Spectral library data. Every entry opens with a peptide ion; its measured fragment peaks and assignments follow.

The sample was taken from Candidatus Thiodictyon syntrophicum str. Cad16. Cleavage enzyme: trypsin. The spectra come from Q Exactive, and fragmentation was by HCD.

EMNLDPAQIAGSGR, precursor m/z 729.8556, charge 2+
> add_peak(120.081, 2.7)
> add_peak(129.608, 1.8)
> add_peak(130.202, 1.9)
> add_peak(133.060, 1.8)
> add_peak(136.075, 2.2)
> add_peak(141.802, 1.9)
> add_peak(143.682, 2.2)
> add_peak(162.890, 2.2)
> add_peak(167.081, 6.4)
> add_peak(172.140, 2.2)
> add_peak(175.119, 4.7) = y1
> add_peak(177.102, 3.9)
> add_peak(185.092, 3.6) = DP-CO internal
> add_peak(191.110, 2.5)
> add_peak(200.139, 4.4) = NL-CO internal
> add_peak(201.123, 2.4)
> add_peak(204.600, 2.2)
> add_peak(207.113, 3.2)
> add_peak(211.473, 2.5)
> add_peak(213.086, 3.4) = DP internal
> add_peak(215.084, 3.0)
> add_peak(228.134, 7.9) = NL internal
> add_peak(233.095, 11.9) = a2
> add_peak(240.828, 2.7)
> add_peak(243.079, 4.6) = b2-H2O
> add_peak(244.092, 2.9)
> add_peak(245.076, 2.6)
> add_peak(251.328, 2.7)
> add_peak(261.090, 5.6) = b2
> add_peak(267.116, 3.3)
> add_peak(272.124, 3.6)
> add_peak(297.155, 6.7) = PAQ internal
> add_peak(298.013, 3.0)
> add_peak(304.161, 5.3)
> add_peak(310.326, 3.8)
> add_peak(311.655, 3.1)
> add_peak(343.160, 7.9) = NLD internal
> add_peak(357.122, 36.5) = b3-H2O
> add_peak(375.132, 15.4) = b3
> add_peak(376.194, 6.0) = y4
> add_peak(447.230, 13.8) = y5
> add_peak(560.317, 7.1) = y6
> add_peak(688.373, 4.9) = y7
> add_peak(789.371, 6.9)
> add_peak(849.854, 3.8)
> add_peak(856.463, 100.0) = y9
> add_peak(864.468, 5.3)
> add_peak(913.785, 3.9)
> add_peak(971.497, 30.5) = y10
> add_peak(1014.280, 4.5)
> add_peak(1020.873, 4.0)
> add_peak(1073.756, 4.6)
> add_peak(1182.336, 3.6)
> add_peak(1200.161, 4.2)
> add_peak(1391.299, 4.5)
Confidence: 99%

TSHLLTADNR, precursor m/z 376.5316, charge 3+
> add_peak(120.081, 37.2)
> add_peak(120.084, 2.7)
> add_peak(128.281, 3.4)
> add_peak(129.066, 3.3)
> add_peak(129.102, 5.7)
> add_peak(136.076, 36.5)
> add_peak(138.066, 3.8)
> add_peak(145.097, 7.4) = TA-CO internal
> add_peak(147.044, 3.5)
> add_peak(147.113, 5.2)
> add_peak(151.994, 3.1)
> add_peak(153.400, 3.2)
> add_peak(157.134, 5.2)
> add_peak(161.308, 3.9)
> add_peak(166.086, 7.0)
> add_peak(166.388, 3.6)
> add_peak(173.092, 5.0) = TA internal
> add_peak(173.129, 5.3)
> add_peak(175.119, 42.6) = y1
> add_peak(191.118, 6.4)
> add_peak(195.076, 4.3)
> add_peak(198.472, 3.8)
> add_peak(212.103, 5.4)
> add_peak(217.098, 4.0)
> add_peak(225.098, 10.4) = SH internal
> add_peak(233.737, 4.1)
> add_peak(235.108, 4.7)
> add_peak(249.160, 5.7)
> add_peak(258.144, 7.2)
> add_peak(262.663, 20.5)
> add_peak(270.629, 4.5)
> add_peak(272.135, 20.1) = y2-NH3
> add_peak(284.674, 4.3)
> add_peak(289.162, 100.0) = y2
> add_peak(290.124, 6.7)
> add_peak(297.161, 8.0)
> add_peak(308.134, 6.5) = b3-H2O
> add_peak(326.146, 22.2) = b3
> add_peak(338.182, 7.5) = SHL internal
> add_peak(346.224, 5.7)
> add_peak(347.204, 6.3)
> add_peak(358.915, 5.1)
> add_peak(360.892, 6.0)
> add_peak(361.847, 6.1)
> add_peak(404.188, 39.9) = y3
> add_peak(411.235, 6.1) = a4
> add_peak(414.694, 6.1)
> add_peak(439.230, 11.1) = b4
> add_peak(475.225, 23.9) = y4
> add_peak(482.236, 9.1)
> add_peak(486.268, 9.4)
> add_peak(488.236, 9.1)
> add_peak(507.201, 5.3)
> add_peak(530.269, 5.5)
> add_peak(533.267, 20.3)
> add_peak(576.274, 6.7) = y5
> add_peak(776.252, 6.3)
> add_peak(965.645, 7.7)
> add_peak(1041.468, 6.3)
Confidence: 99%

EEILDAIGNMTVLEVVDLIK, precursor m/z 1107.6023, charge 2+
> add_peak(147.113, 7.0) = y1
> add_peak(199.180, 6.6) = IL-CO internal
> add_peak(227.175, 6.0) = IL internal
> add_peak(229.118, 10.9) = LD internal
> add_peak(231.097, 9.6) = a2
> add_peak(241.082, 11.4) = b2-H2O
> add_peak(243.134, 7.9) = EI internal
> add_peak(259.092, 60.3) = b2
> add_peak(260.196, 7.4) = y2
> add_peak(300.155, 21.3) = LDA internal
> add_peak(314.170, 4.6) = VVD internal
> add_peak(316.114, 4.5)
> add_peak(326.170, 16.0)
> add_peak(330.129, 5.4)
> add_peak(342.202, 22.9) = ILD internal
> add_peak(354.165, 28.6) = b3-H2O
> add_peak(372.176, 47.0) = b3
> add_peak(373.281, 6.9) = y3
> add_peak(385.244, 5.7)
> add_peak(398.192, 4.9)
> add_peak(411.187, 5.4)
> add_peak(413.239, 12.2) = ILDA internal
> add_peak(429.197, 8.4)
> add_peak(439.255, 6.0)
> add_peak(443.213, 9.7) = EVVD internal
> add_peak(445.156, 11.6)
> add_peak(453.235, 5.5)
> add_peak(467.250, 14.2) = b4-H2O
> add_peak(469.192, 4.7)
> add_peak(471.245, 4.4) = EILD internal
> add_peak(485.258, 5.8) = b4
> add_peak(488.308, 21.2) = y4
> add_peak(540.230, 6.7)
> add_peak(542.281, 7.5)
> add_peak(554.282, 6.5)
> add_peak(556.298, 10.0)
> add_peak(558.240, 31.8)
> add_peak(582.277, 29.7) = b5-H2O
> add_peak(587.376, 17.1) = y5
> add_peak(600.287, 10.4) = b5
> add_peak(626.300, 6.9)
> add_peak(643.330, 10.7) = a6
> add_peak(653.314, 18.4) = b6-H2O
> add_peak(669.383, 4.5)
> add_peak(671.325, 43.3) = b6
> add_peak(686.445, 16.2) = y6
> add_peak(756.418, 6.0) = a7
> add_peak(784.410, 6.9) = b7
> add_peak(815.488, 13.5) = y7
> add_peak(844.421, 5.7)
> add_peak(928.572, 27.5) = y8
> add_peak(1027.639, 12.4) = y9
> add_peak(1086.512, 4.4) = b10
> add_peak(1128.689, 28.1) = y10
> add_peak(1171.608, 7.0)
> add_peak(1259.730, 15.0) = y11
> add_peak(1373.773, 17.9) = y12
> add_peak(1413.770, 9.1) = y13-NH3
> add_peak(1430.792, 100.0) = y13
> add_peak(1543.877, 25.4) = y14
> add_peak(1614.914, 11.4) = y15
> add_peak(1729.938, 14.9) = y16
> add_peak(1730.941, 17.2) = y16 M+1
> add_peak(1844.011, 5.8)
Confidence: 99%

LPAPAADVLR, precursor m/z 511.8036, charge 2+
> add_peak(120.081, 3.6)
> add_peak(127.451, 1.9)
> add_peak(130.884, 2.1)
> add_peak(136.075, 17.4)
> add_peak(140.616, 2.5)
> add_peak(141.102, 24.5) = PA-CO internal
> add_peak(143.118, 8.2)
> add_peak(144.782, 2.4)
> add_peak(148.543, 2.6)
> add_peak(157.133, 16.7)
> add_peak(169.097, 30.1) = PA internal
> add_peak(171.112, 12.4)
> add_peak(172.339, 2.1)
> add_peak(175.071, 2.8)
> add_peak(175.119, 14.4) = y1
> add_peak(183.149, 19.8) = a2
> add_peak(185.128, 4.6)
> add_peak(211.143, 34.4) = b2
> add_peak(225.159, 3.0)
> add_peak(233.165, 3.5)
> add_peak(243.094, 6.9)
> add_peak(248.385, 2.8)
> add_peak(281.160, 6.1)
> add_peak(282.181, 13.3) = b3
> add_peak(288.204, 3.6) = y2
> add_peak(342.163, 33.2)
> add_peak(355.161, 4.2) = PAAD internal
> add_peak(371.215, 80.7) = y7++
> add_peak(371.695, 3.4)
> add_peak(380.359, 3.5)
> add_peak(387.271, 13.6) = y3
> add_peak(399.091, 3.6)
> add_peak(455.260, 7.2) = y9++
> add_peak(515.330, 5.2)
> add_peak(522.027, 4.1)
> add_peak(561.313, 54.7)
> add_peak(573.335, 13.6) = y5
> add_peak(613.261, 4.6)
> add_peak(644.371, 26.3) = y6
> add_peak(676.341, 5.1)
> add_peak(741.423, 100.0) = y7
> add_peak(812.461, 53.6) = y8
> add_peak(839.407, 5.6)
> add_peak(909.512, 14.8) = y9
> add_peak(939.226, 3.9)
Confidence: 99%

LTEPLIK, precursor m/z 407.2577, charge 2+
> add_peak(120.081, 28.2)
> add_peak(129.102, 11.6) = y1-H2O
> add_peak(130.086, 9.9) = y1-NH3
> add_peak(136.076, 4.1)
> add_peak(142.122, 25.8)
> add_peak(143.081, 31.2)
> add_peak(143.118, 5.0)
> add_peak(146.983, 3.6)
> add_peak(147.113, 11.5) = y1
> add_peak(147.470, 3.3)
> add_peak(152.107, 5.8)
> add_peak(158.516, 4.6)
> add_peak(159.092, 4.6)
> add_peak(166.086, 22.2)
> add_peak(166.538, 4.1)
> add_peak(169.133, 9.5)
> add_peak(171.113, 4.5)
> add_peak(183.149, 22.5) = PL-CO internal
> add_peak(187.144, 36.0) = a2
> add_peak(197.128, 70.9) = b2-H2O
> add_peak(199.180, 9.5)
> add_peak(202.251, 4.1)
> add_peak(203.102, 5.3) = TE-CO internal
> add_peak(211.144, 43.4) = PL internal
> add_peak(215.139, 13.4) = b2
> add_peak(231.098, 8.4) = TE internal
> add_peak(242.149, 35.4)
> add_peak(248.066, 5.5)
> add_peak(260.197, 42.5) = y2
> add_peak(265.155, 70.8)
> add_peak(294.181, 7.3)
> add_peak(305.122, 4.6)
> add_peak(314.597, 5.6)
> add_peak(322.176, 6.1)
> add_peak(324.228, 25.0) = PLI internal
> add_peak(345.213, 11.2)
> add_peak(355.449, 5.2)
> add_peak(383.686, 5.4)
> add_peak(417.220, 6.0)
> add_peak(423.223, 6.0) = b4-H2O
> add_peak(441.235, 11.1) = b4
> add_peak(470.333, 100.0) = y4
> add_peak(554.319, 8.6) = b5
> add_peak(581.366, 36.7) = y5-H2O
> add_peak(586.366, 6.5)
> add_peak(595.278, 6.1)
> add_peak(599.376, 25.4) = y5
> add_peak(609.769, 7.5)
> add_peak(623.182, 7.7)
> add_peak(700.423, 90.3) = y6
> add_peak(710.409, 13.4)
> add_peak(771.521, 5.7)
> add_peak(816.608, 6.1)
Confidence: 99%

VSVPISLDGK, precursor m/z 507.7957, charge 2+
> add_peak(120.081, 21.1)
> add_peak(126.884, 7.8)
> add_peak(128.326, 7.6)
> add_peak(130.070, 8.1)
> add_peak(137.924, 7.8)
> add_peak(146.192, 8.2)
> add_peak(159.112, 13.7) = a2
> add_peak(164.040, 19.2)
> add_peak(167.933, 8.2)
> add_peak(174.054, 8.2)
> add_peak(175.119, 9.4)
> add_peak(183.149, 52.5)
> add_peak(187.107, 20.6) = b2
> add_peak(204.134, 22.1) = y2
> add_peak(205.079, 55.8)
> add_peak(212.259, 9.7)
> add_peak(215.598, 10.8)
> add_peak(244.756, 10.3)
> add_peak(268.165, 17.5) = b3-H2O
> add_peak(270.594, 11.1)
> add_peak(319.160, 20.0) = y3
> add_peak(365.209, 66.7) = y7++
> add_peak(393.250, 18.5)
> add_peak(519.276, 50.7) = y5
> add_peak(526.286, 14.5) = PISLD internal
> add_peak(729.416, 100.0) = y7
> add_peak(748.194, 14.4)
> add_peak(768.249, 15.0)
> add_peak(799.075, 13.9)
> add_peak(842.205, 15.7)
> add_peak(915.514, 22.4) = y9
Confidence: 99%